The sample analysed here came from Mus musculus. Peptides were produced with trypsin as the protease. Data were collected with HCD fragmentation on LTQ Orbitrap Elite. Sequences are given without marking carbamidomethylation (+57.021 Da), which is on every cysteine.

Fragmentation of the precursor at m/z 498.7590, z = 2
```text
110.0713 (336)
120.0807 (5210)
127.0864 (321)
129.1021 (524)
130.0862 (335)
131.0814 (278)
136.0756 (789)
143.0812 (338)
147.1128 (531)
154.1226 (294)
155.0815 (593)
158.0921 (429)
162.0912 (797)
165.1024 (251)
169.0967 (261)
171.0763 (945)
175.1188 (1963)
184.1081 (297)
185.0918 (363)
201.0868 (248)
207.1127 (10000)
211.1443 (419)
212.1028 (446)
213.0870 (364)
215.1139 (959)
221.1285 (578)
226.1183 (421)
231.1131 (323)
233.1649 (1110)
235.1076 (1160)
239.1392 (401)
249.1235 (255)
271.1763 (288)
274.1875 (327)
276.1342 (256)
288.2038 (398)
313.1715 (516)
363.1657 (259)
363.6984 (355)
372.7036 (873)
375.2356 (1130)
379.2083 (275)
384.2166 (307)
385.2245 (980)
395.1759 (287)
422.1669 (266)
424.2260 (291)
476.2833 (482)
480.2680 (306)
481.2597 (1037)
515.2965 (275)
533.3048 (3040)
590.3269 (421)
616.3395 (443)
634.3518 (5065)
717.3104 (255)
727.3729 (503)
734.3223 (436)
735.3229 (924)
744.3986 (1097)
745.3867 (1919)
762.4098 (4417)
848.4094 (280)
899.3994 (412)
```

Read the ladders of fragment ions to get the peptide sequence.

The precursor m/z of 498.7590 at charge 2+ translates to a neutral mass of 995.503 Da.

The y-ion series, read from the C-terminus, with a start of 19.018 (water plus a proton):
y1 175.1188: +156.1010 = R
y2 288.2038: +113.0850 = L/I
y3 375.2356: +87.0318 = S
y4 476.2833: +101.0477 = T
y5 533.3048: +57.0215 = G
y6 634.3518: +101.0470 = T
y7 762.4098: +128.0580 = Q
Subtracting the last y ion from MH+: 234.10 = possibly A + Y, or F + S, or H + P (order not shown)

b ions read from the N-terminal end; the starting point is a proton (1.007):
b2 235.1076: +234.1003 = possibly A + Y, or F + S, or H + P (order not shown)
b3 363.1657: +128.0581 = Q

Together the steps give <gap 234.1003>QTGTSLR, with each open stretch written as its mass. Leu and Ile weigh the same, so both are written L.

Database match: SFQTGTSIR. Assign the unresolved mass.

234.1003: SF, 234.100 by calculation
Peptide mass: 995.504 Da (calculated).

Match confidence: 99%
Fragment annotation: 120.0807 -> immonium F; 158.0921 -> y1-NH3; 175.1188 -> y1; 207.1127 -> a2; 235.1076 -> b2; 271.1763 -> y2-NH3; 276.1342 -> internal FQ; 288.2038 -> y2; 363.1657 -> b3; 372.7036 -> y7-H2O++; 375.2356 -> y3; 476.2833 -> y4; 515.2965 -> y5-H2O; 533.3048 -> y5; 616.3395 -> y6-H2O; 634.3518 -> y6; 744.3986 -> y7-H2O; 745.3867 -> y7-NH3; 762.4098 -> y7